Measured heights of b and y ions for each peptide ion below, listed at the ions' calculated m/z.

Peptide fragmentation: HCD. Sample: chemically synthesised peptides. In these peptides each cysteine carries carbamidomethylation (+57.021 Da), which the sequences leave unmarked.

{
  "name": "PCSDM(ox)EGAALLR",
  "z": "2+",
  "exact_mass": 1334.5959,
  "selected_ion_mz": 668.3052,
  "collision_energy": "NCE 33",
  "peak_list": [[175.119,38,"y1"],[258.091,100,"b2"],[288.203,16,"y2"],[345.123,16,"b3"],[401.287,15,"y3"],[460.150,31,"b4"],[472.324,18,"y4"],[543.361,13,"y5"],[600.383,72,"y6"],[607.185,5,"b5"],[619.779,14,"y11^2+"],[729.425,44,"y7"],[736.228,5,"b6"],[864.286,3,"b8"],[876.461,25,"y8"],[935.323,7,"b9"],[991.488,22,"y9"],[1048.407,2,"b10"],[1078.520,68,"y10"],[1238.550,33,"y11"]]
}

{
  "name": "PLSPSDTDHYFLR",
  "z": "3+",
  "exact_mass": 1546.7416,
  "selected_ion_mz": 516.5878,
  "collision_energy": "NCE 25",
  "peak_list": [[175.119,2,"y1"],[211.144,18,"b2"],[298.176,10,"b3"],[368.200,4,"y5^2+"],[435.271,3,"y3"],[475.714,2,"b9^2+"],[476.238,5,"y7^2+"],[533.751,2,"y8^2+"],[577.267,7,"y9^2+"],[597.288,1,"b6"],[598.335,7,"y4"],[625.794,46,"y10^2+"],[669.310,100,"y11^2+"],[725.852,19,"y12^2+"],[735.394,4,"y5"],[813.362,1,"b8"],[951.468,3,"y7"],[1153.527,2,"y9"]]
}

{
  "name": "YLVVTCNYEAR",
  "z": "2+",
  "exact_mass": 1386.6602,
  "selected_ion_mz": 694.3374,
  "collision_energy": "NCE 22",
  "peak_list": [[175.119,4,"y1"],[246.156,7,"y2"],[277.155,100,"b2"],[375.199,5,"y3"],[376.223,66,"b3"],[457.195,9,"y7^2+"],[475.292,18,"b4"],[506.729,6,"y8^2+"],[538.262,4,"y4"],[556.264,35,"y9^2+"],[576.339,6,"b5"],[612.806,5,"y10^2+"],[652.305,9,"y5"],[736.370,1,"b6"],[812.336,25,"y6"],[913.383,78,"y7"],[1012.452,65,"y8"],[1111.520,42,"y9"],[1142.519,1,"b9"],[1224.604,1,"y10"]]
}

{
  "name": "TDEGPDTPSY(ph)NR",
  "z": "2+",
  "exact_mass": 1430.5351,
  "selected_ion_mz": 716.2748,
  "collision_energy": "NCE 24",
  "peak_list": [[217.082,5,"b2"],[289.162,1,"y2"],[346.124,4,"b3"],[403.146,4,"b4"],[515.206,9,"y8^2+"],[543.716,9,"y9^2+"],[608.238,10,"y10^2+"],[615.226,3,"b6"],[619.224,1,"y4"],[665.751,1,"y11^2+"],[716.273,100,"b7"],[817.324,7,"y6"],[932.351,1,"y7"],[1029.404,8,"y8"],[1086.425,7,"y9"]]
}

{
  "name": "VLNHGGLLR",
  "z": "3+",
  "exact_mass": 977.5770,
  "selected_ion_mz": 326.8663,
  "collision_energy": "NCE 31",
  "peak_list": [[175.119,53,"y1"],[213.160,3,"b2"],[288.203,10,"y2"],[326.698,79,"y6^2+"],[327.203,23,"b3"],[383.720,26,"y7^2+"],[401.287,6,"y3"],[440.262,6,"y8^2+"],[458.309,21,"y4"],[515.330,100,"y5"],[578.305,14,"b6"],[652.389,23,"y6"],[766.432,7,"y7"]]
}

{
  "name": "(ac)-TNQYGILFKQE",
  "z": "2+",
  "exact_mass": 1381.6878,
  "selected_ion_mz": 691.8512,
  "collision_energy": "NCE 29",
  "peak_list": [[148.060,16,"y1"],[258.108,39,"b2"],[276.119,35,"y2"],[386.167,67,"b3"],[404.214,100,"y3"],[549.230,52,"b4"],[551.282,48,"y4"],[554.295,10,"b9^2+"],[606.252,84,"b5"],[664.366,60,"y5"],[719.336,50,"b6"],[777.451,10,"y6"],[832.420,19,"b7"],[834.472,57,"y7"],[997.535,29,"y8"],[1235.642,6,"b10"]]
}

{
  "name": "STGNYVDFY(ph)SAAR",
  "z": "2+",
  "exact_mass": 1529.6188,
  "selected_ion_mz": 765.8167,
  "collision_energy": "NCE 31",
  "peak_list": [[175.119,9,"y1"],[189.087,10,"b2"],[246.156,3,"y2"],[317.193,2,"y3"],[360.151,10,"b4"],[404.225,8,"y4"],[523.215,11,"b5"],[622.283,2,"b6"],[647.255,14,"y5"],[794.323,33,"y6"],[909.350,100,"y7"],[1008.419,61,"y8"],[1171.482,22,"y9"],[1285.525,4,"y10"],[1342.546,8,"y11"]]
}

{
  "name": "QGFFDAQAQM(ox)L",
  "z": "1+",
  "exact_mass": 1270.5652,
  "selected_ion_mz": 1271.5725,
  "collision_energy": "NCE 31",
  "peak_list": [[186.087,10,"b2"],[279.137,100,"y2"],[333.156,52,"b3"],[407.196,49,"y3"],[478.233,31,"y4"],[480.224,38,"b4"],[595.251,48,"b5"],[606.292,21,"y5"],[666.288,74,"b6"],[677.329,17,"y6"],[794.347,45,"b7"],[865.384,59,"b8"],[993.442,17,"b9"]]
}

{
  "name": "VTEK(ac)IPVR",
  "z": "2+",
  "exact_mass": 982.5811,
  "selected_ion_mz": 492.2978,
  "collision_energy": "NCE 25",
  "peak_list": [[175.119,7,"y1"],[201.123,38,"b2"],[327.719,5,"y5^2+"],[330.166,1,"b3"],[371.240,83,"y3"],[392.240,22,"y6^2+"],[442.764,57,"y7^2+"],[484.324,35,"y4"],[500.271,19,"b4"],[613.356,11,"b5"],[654.430,41,"y5"],[783.472,100,"y6"],[884.520,36,"y7"]]
}

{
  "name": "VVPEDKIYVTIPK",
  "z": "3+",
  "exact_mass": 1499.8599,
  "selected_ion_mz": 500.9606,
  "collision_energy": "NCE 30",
  "peak_list": [[147.113,12,"y1"],[199.144,28,"b2"],[244.166,100,"y2"],[357.250,4,"y3"],[458.297,11,"y4"],[481.308,2,"y8^2+"],[557.366,10,"y5"],[603.342,10,"y10^2+"],[651.869,84,"y11^2+"],[720.429,16,"y6"],[833.513,10,"y7"],[961.608,2,"y8"],[1076.635,10,"y9"],[1205.678,2,"y10"]]
}

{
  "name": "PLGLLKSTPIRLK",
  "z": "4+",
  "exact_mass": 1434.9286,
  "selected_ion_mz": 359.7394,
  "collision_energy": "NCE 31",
  "peak_list": [[147.113,6,"y1"],[211.144,23,"b2"],[260.197,4,"y2"],[268.166,76,"b3"],[313.721,62,"y5^2+"],[314.875,2,"y8^3+"],[352.569,2,"y9^3+"],[355.234,6,"b7^2+"],[364.245,7,"y6^2+"],[381.250,32,"b4"],[405.758,2,"b8^2+"],[407.761,3,"y7^2+"],[416.298,21,"y3"],[446.966,2,"y12^3+"],[471.808,17,"y8^2+"],[494.334,5,"b5"],[528.350,8,"y9^2+"],[529.382,29,"y4"],[613.403,15,"y11^2+"],[626.435,100,"y5"],[727.482,18,"y6"],[814.515,52,"y7"],[942.609,10,"y8"]]
}